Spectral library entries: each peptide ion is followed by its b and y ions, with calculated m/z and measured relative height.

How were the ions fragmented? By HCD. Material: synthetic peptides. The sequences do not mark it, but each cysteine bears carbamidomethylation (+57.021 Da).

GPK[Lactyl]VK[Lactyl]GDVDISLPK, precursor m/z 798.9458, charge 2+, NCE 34
* 1442.810, 33 = y(12)
* 1353.726, 37 = b(12)
* 1242.694, 144 = y(11)
* 1143.626, 263 = y(10)
* 1040.526, 27 = b(9)
* 943.509, 236 = y(9)
* 925.499, 21 = b(8)
* 826.430, 22 = b(7)
* 771.461, 38 = y(7)
* 770.435, 33 = y(13)(2+)
* 677.367, 15 = b(12)(2+)
* 672.393, 34 = y(6)
* 654.382, 68 = b(5)
* 557.366, 68 = y(5)
* 454.266, 88 = b(4)
* 444.282, 126 = y(4)
* 357.250, 51 = y(3)
* 355.198, 1000 = b(3)
* 244.166, 489 = y(2)
* 155.081, 83 = b(2)
* 147.113, 151 = y(1)

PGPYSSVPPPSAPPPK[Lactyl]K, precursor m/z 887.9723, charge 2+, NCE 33
* 1360.747, 29 = y(13)
* 1273.715, 34 = y(12)
* 1186.683, 42 = y(11)
* 1137.557, 46 = b(12)
* 1087.615, 1000 = y(10)
* 990.562, 170 = y(9)
* 893.509, 71 = y(8)
* 785.383, 31 = b(8)
* 709.424, 37 = y(6)
* 688.330, 42 = b(7)
* 638.387, 653 = y(5)
* 589.262, 51 = b(6)
* 544.311, 15 = y(10)(2+)
* 541.334, 184 = y(4)
* 502.230, 112 = b(5)
* 495.785, 19 = y(9)(2+)
* 444.282, 87 = y(3)
* 415.198, 108 = b(4)
* 347.229, 23 = y(2)
* 252.134, 27 = b(3)
* 155.081, 57 = b(2)
* 147.113, 26 = y(1)

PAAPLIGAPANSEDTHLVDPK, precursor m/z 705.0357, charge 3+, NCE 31
* 1550.745, 14 = y(15)
* 1493.723, 8 = y(14)
* 1422.686, 34 = y(13)
* 1405.696, 6 = b(15)
* 1325.633, 30 = y(12)
* 1304.648, 6 = b(14)
* 1254.596, 8 = y(11)
* 1189.621, 5 = b(13)
* 1140.553, 36 = y(10)
* 1060.579, 30 = b(12)
* 1008.523, 16 = y(20)(2+)
* 937.486, 18 = y(18)(2+)
* 935.471, 16 = b(19)(2+)
* 924.479, 43 = y(8)
* 859.504, 6 = b(10)
* 832.418, 6 = y(16)(2+)
* 775.876, 16 = y(15)(2+)
* 771.881, 7 = b(16)(2+)
* 747.365, 16 = y(14)(2+)
* 711.847, 76 = y(13)(2+)
* 708.404, 11 = y(6)
* 691.414, 57 = b(8)
* 663.320, 27 = y(12)(2+)
* 627.802, 25 = y(11)(2+)
* 620.377, 35 = b(7)
* 571.345, 27 = y(5)
* 563.355, 93 = b(6)
* 450.271, 164 = b(5)
* 359.193, 36 = y(3)
* 337.187, 64 = b(4)
* 286.176, 5 = y(5)(2+)
* 244.166, 1000 = y(2)
* 240.134, 372 = b(3)
* 169.097, 416 = b(2)
* 147.113, 246 = y(1)

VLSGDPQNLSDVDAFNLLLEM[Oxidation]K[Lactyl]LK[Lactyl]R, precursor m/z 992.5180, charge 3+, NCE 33
* 1672.781, 71 = b(16)
* 1564.877, 61 = y(11)
* 1417.808, 150 = y(10)
* 1411.670, 464 = b(14)
* 1340.633, 145 = b(13)
* 1303.765, 136 = y(9)
* 1225.606, 64 = b(12)
* 1190.681, 583 = y(8)
* 1126.537, 218 = b(11)
* 1077.597, 1000 = y(7)
* 1011.511, 103 = b(10)
* 964.513, 835 = y(6)
* 924.479, 541 = b(9)
* 835.471, 437 = y(5)
* 811.394, 358 = b(8)
* 697.352, 170 = b(7)
* 688.435, 235 = y(4)
* 539.302, 98 = y(7)(2+)
* 488.319, 408 = y(3)
* 472.240, 341 = b(5)
* 418.239, 49 = y(5)(2+)
* 375.235, 686 = y(2)
* 357.213, 53 = b(4)
* 300.192, 105 = b(3)
* 213.160, 392 = b(2)
* 175.119, 738 = y(1)

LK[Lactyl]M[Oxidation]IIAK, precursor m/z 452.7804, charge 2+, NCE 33
* 791.470, 370 = y(6)
* 591.353, 384 = y(5)
* 574.327, 285 = b(4)
* 461.243, 597 = b(3)
* 444.318, 151 = y(4)
* 396.238, 71 = y(6)(2+)
* 331.234, 254 = y(3)
* 314.207, 631 = b(2)
* 218.150, 640 = y(2)
* 147.113, 1000 = y(1)

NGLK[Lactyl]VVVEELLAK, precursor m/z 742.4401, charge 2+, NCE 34
* 1199.725, 458 = y(10)
* 1040.562, 45 = b(9)
* 999.608, 907 = y(9)
* 900.540, 1000 = y(8)
* 801.472, 490 = y(7)
* 782.477, 68 = b(7)
* 702.403, 224 = y(6)
* 683.409, 137 = b(6)
* 669.387, 142 = b(12)(2+)
* 600.366, 27 = y(10)(2+)
* 584.340, 150 = b(5)
* 573.361, 150 = y(5)
* 485.272, 350 = b(4)
* 444.318, 141 = y(4)
* 342.208, 31 = b(6)(2+)
* 331.234, 191 = y(3)
* 285.156, 607 = b(3)
* 218.150, 204 = y(2)
* 172.072, 514 = b(2)
* 147.113, 106 = y(1)

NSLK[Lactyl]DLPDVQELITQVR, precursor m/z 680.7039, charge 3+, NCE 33
* 1311.643, 39 = b(11)
* 1297.711, 55 = y(11)
* 1200.658, 32 = y(10)
* 1182.600, 20 = b(10)
* 1085.631, 43 = y(9)
* 1054.542, 90 = b(9)
* 986.563, 399 = y(8)
* 955.473, 168 = b(8)
* 858.504, 785 = y(7)
* 743.393, 357 = b(6)
* 729.462, 772 = y(6)
* 649.359, 19 = y(11)(2+)
* 630.309, 269 = b(5)
* 616.378, 1000 = y(5)
* 543.319, 15 = y(9)(2+)
* 515.282, 192 = b(4)
* 503.294, 852 = y(4)
* 402.246, 231 = y(3)
* 315.166, 207 = b(3)
* 274.187, 166 = y(2)
* 258.145, 25 = b(4)(2+)
* 202.082, 94 = b(2)
* 175.119, 399 = y(1)

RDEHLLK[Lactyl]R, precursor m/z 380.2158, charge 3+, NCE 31
* 982.532, 6 = y(7)
* 867.505, 4 = y(6)
* 764.405, 9 = b(6)
* 738.462, 10 = y(5)
* 651.321, 34 = b(5)
* 601.403, 575 = y(4)
* 538.237, 735 = b(4)
* 491.769, 32 = y(7)(2+)
* 488.319, 1000 = y(3)
* 482.764, 21 = b(7)(2+)
* 434.256, 64 = y(6)(2+)
* 401.178, 410 = b(3)
* 382.706, 27 = b(6)(2+)
* 375.235, 311 = y(2)
* 369.735, 98 = y(5)(2+)
* 326.164, 135 = b(5)(2+)
* 301.205, 112 = y(4)(2+)
* 272.135, 300 = b(2)
* 269.622, 474 = b(4)(2+)
* 244.663, 33 = y(3)(2+)
* 175.119, 239 = y(1)

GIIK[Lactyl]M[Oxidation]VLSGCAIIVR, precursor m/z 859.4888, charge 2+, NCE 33
* 875.477, 55 = y(8)
* 843.501, 70 = b(7)
* 788.445, 475 = y(7)
* 730.417, 357 = b(6)
* 631.348, 362 = b(5)
* 617.836, 218 = y(11)(2+)
* 571.393, 354 = y(5)
* 500.355, 218 = y(4)
* 484.313, 354 = b(4)
* 387.271, 1000 = y(3)
* 284.197, 438 = b(3)
* 274.187, 637 = y(2)
* 175.119, 985 = y(1)
* 171.113, 448 = b(2)